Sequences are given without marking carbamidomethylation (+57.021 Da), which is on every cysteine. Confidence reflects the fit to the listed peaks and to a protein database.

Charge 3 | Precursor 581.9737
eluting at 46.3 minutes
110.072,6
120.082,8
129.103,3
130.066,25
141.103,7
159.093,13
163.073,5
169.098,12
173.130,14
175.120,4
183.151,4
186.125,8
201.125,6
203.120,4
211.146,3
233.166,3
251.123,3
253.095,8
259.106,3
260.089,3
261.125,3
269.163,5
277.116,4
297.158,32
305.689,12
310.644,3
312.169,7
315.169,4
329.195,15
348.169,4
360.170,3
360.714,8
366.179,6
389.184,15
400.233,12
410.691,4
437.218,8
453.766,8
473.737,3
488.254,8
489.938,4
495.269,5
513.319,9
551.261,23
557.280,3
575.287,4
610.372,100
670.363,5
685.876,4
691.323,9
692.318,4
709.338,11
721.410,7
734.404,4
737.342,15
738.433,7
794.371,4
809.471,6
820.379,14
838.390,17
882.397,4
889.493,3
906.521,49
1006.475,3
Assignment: HDLANWTPAQPLAPGR
Reliability: confident, 99%
Modifications: none
Formula: C78H118N24O22
Calculated monoisotopic mass: 1742.8853 Da
Share of listed intensity explained: 68%
From protein: Breast cancer anti-estrogen resistance protein 1 (BCAR1, P56945)
Residues: 717-732
Taxon: Homo sapiens
Order not shown by the fragments: H1-D2, P14-G15
Fragment assignments:
- Imm-H, 110.07
- int. PA-CO, 141.10
- Imm-W, 159.09
- int. PA, 169.10
- y1, 175.12
- int. PL-CO, 183.15
- int. PL, 211.15
- b2, 253.10
- int. PAQ, 297.16
- y6++, 305.69
- y3-NH3, 312.17
- y3, 329.20
- b3-H2O, 348.17
- b6-H2O++, 360.17
- b3, 366.18
- y4, 400.23
- b7-H2O++, 410.69
- b4, 437.22
- y9++, 453.77
- y5, 513.32
- b5, 551.26
- y6, 610.37
- y7-NH3, 721.41
- b6, 737.34
- y7, 738.43
- y8, 809.47
- b7-H2O, 820.38
- b7, 838.39
- y9-NH3, 889.49
- y9, 906.52
- b9, 1006.48

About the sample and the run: In terms of species, the sample is from Homo sapiens. Fragmentation mode: HCD.